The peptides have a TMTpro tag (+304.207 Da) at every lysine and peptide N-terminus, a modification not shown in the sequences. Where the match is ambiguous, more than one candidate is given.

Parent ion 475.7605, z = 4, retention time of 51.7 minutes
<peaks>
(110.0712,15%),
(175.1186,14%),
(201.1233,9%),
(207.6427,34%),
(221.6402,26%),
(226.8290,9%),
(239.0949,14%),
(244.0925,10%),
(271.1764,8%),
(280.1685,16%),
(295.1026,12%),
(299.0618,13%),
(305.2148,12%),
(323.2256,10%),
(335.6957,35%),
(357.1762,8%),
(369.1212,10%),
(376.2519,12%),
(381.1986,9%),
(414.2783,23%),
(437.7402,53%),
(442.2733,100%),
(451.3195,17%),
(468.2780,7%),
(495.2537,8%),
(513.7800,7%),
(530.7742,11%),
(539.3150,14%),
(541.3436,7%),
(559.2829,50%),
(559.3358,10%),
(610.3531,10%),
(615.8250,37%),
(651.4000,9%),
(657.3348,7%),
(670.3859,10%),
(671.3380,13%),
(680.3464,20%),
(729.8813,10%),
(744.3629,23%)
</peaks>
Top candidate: HVELGADISDEVRR
Posterior probability: 99%
Could also be: nothing close
Mods: only the fixed ones
Elemental formula: C74[13C]7H135N23[15N]2O27
Calculated monoisotopic mass: 1899.0135 Da
Precursor error: -0.3 ppm
Explained intensity: 76%
Precursor neutral mass: 1899.013 Da
Order taken from the database: S9-D10, E11-R13
Peaks accounted for: 175.12 y1, 559.34 y4, 280.17 y4²⁺, 381.20 y6²⁺, 437.74 y7²⁺, 495.25 y8²⁺, 530.77 y9²⁺, 559.28 y10²⁺, 615.83 y11²⁺, 680.35 y12²⁺, 729.88 y13²⁺, 442.27 b1, 221.64 b1²⁺, 541.34 b2, 271.18 b2²⁺, 670.39 b3, 335.70 b3²⁺, 513.78 b7²⁺, 657.33 y5-NH3, 744.36 y6-NH3, 671.34 y12-H2O²⁺, 414.28 a1, 201.12 internal IS, 244.09 internal GAD, 357.18 internal LGAD, 110.07 imm. H, 305.21 cleaved tag

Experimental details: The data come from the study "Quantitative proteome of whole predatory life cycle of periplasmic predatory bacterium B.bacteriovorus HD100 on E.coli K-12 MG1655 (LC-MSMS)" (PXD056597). Sample origin: Bdellovibrio bacteriovorus HD100. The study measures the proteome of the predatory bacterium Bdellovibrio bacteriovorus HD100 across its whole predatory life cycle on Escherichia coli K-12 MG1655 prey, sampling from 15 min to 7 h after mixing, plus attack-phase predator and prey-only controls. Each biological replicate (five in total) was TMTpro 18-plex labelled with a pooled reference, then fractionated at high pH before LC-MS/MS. Conditions of this sample: strain: HD100 and K-12 MG1655; material: cell pellet; genotype: wild type; medium: Ca/HEPES buffer. Enzymatic digestion was performed using trypsin. Data were collected on Orbitrap Fusion Lumos.